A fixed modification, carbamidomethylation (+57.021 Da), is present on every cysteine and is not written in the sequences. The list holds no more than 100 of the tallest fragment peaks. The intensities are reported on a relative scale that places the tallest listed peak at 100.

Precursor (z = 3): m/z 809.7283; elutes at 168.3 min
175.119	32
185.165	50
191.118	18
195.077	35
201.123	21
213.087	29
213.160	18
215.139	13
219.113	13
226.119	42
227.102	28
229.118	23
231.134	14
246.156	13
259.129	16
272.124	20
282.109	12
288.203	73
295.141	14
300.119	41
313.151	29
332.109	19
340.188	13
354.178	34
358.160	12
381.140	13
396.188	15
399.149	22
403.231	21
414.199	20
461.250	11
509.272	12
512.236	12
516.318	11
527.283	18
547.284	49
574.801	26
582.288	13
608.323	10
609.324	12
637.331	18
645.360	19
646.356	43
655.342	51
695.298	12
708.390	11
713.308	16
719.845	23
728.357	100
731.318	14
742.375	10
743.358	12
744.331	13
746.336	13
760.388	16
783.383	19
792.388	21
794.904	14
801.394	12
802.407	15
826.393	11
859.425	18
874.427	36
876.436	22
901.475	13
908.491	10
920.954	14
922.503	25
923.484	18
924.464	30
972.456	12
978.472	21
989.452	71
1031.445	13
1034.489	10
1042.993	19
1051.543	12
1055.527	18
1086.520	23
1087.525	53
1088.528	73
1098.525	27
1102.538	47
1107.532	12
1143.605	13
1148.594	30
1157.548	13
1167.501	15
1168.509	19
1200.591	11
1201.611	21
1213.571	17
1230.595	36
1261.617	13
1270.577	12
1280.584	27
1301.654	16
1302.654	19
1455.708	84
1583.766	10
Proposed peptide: [Acetyl]-TSSPSQTLQPQQLDNDEIDLR
P(correct): 99%
Modifications: acetylation on the N-terminus; Molecular formula: C100H163N29O41; Mass error: +2.9 ppm; Intensity explained: 44%; Precursor neutral mass: 2426.163 Da
Interpreted peaks: y12²⁺ 728.357, y12 1455.708, y2 288.203, y8 989.452, int(PSQTLQ) 655.342, y9 1102.538, b3-H2O 300.119, y10 1230.595, y7 874.427, int(QPQ) 354.178, y1 175.119, b2-H2O 213.087, int(PSQ) 313.151, y12-NH3²⁺ 719.845, y3 403.231, y13²⁺ 792.388, int(PSQT) 414.199, int(SSP) 272.124, y5 645.360, y13-H2O²⁺ 783.383, int(PSQTL) 527.283, y18²⁺ 1055.527, y10-NH3 1213.571, y6 760.388, b7-H2O 713.308, b7 731.318, int(PSQ-H2O) 295.141, int(PQQLD) 582.288, int(DEI) 358.160, y6-NH3 743.358, b9 972.456, b8-H2O 826.393, y4 516.318, y6-H2O 742.375, y13 1583.766

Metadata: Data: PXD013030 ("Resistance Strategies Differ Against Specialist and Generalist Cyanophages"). Sample conditions: organism: Synechococcus; treatment: cyanophage infection. The enzyme used for digestion was trypsin. The peptide ions were fragmented by HCD; the mass spectrometer was Q Exactive.